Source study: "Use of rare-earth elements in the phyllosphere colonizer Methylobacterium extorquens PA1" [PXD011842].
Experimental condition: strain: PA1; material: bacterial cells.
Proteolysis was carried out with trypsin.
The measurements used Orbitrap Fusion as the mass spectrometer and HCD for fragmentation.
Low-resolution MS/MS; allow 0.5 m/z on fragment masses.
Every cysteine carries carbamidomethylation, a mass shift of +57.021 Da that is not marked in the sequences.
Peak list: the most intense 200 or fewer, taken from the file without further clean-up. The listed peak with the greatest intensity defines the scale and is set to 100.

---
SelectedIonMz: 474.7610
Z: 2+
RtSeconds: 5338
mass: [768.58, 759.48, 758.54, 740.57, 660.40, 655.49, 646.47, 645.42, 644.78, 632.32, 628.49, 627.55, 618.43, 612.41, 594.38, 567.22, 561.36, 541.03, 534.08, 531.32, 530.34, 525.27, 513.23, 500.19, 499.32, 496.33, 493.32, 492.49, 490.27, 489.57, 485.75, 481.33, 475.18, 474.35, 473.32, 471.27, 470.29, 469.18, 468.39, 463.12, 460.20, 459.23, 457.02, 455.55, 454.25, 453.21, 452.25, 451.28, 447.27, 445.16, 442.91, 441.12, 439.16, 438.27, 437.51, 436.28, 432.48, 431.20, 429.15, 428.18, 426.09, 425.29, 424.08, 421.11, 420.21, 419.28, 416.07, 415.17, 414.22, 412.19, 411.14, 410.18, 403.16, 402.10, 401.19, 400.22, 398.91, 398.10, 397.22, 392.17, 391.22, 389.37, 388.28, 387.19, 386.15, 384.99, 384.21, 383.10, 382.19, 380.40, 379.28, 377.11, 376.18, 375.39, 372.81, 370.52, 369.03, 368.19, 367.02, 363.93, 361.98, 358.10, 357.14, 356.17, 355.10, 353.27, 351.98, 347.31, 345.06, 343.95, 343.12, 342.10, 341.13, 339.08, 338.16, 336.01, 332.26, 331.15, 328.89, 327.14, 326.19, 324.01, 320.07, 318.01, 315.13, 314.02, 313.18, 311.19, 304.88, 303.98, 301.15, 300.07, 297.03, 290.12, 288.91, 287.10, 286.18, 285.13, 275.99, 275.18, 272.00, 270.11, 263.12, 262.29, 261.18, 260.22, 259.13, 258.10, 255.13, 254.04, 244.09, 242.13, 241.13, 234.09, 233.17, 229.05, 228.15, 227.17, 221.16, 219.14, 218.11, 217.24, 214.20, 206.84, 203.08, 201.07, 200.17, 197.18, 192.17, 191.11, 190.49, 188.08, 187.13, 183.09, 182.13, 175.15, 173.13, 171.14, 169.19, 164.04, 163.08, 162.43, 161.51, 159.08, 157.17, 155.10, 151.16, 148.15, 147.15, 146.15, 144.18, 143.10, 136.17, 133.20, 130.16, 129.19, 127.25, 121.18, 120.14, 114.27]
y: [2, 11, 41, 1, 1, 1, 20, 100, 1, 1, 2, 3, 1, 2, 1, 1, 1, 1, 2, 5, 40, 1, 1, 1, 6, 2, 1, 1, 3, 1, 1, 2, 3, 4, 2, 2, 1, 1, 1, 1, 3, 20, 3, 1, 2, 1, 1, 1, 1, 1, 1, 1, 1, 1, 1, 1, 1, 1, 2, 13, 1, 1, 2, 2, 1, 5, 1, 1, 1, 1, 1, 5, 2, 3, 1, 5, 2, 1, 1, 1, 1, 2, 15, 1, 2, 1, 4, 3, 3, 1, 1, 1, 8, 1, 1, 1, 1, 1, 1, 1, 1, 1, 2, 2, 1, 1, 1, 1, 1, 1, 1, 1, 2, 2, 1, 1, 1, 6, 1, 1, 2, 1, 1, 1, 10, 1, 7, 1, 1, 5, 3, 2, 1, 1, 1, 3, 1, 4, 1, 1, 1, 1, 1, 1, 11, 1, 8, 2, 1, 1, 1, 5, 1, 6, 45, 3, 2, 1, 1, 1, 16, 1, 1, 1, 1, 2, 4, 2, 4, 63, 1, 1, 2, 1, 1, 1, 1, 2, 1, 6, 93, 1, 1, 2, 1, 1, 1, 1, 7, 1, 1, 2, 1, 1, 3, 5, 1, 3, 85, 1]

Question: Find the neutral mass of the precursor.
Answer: 947.507 Da, found by subtracting 1.00728 from the m/z and multiplying the difference by 2.

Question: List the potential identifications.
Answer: [Carbamyl]-FLDAAGLAK - 0.85

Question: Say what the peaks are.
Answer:
147.15,y1
218.11,y2
331.15,y3
388.28,y4
459.23,y5
530.34,y6
645.42,y7
758.54,y8
191.11,b1
419.28,b3
490.27,b4
129.19,y1-H2O
200.17,y2-H2O
163.08,a1
120.14,imm(F)
389.37,y4 isotope
420.21,b3 isotope
460.20,y5 isotope
531.32,y6 isotope
646.47,y7 isotope
759.48,y8 isotope

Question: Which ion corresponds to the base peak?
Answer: The peak at m/z 645.42 is the ion y7, which here means the last 7 residues (DAAGLAK), charge 1+.

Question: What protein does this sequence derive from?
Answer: Small ribosomal subunit protein bS16 (rpsP, A9W0G1), residues 76 to 84.

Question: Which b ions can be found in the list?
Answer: b1, b3 and b4.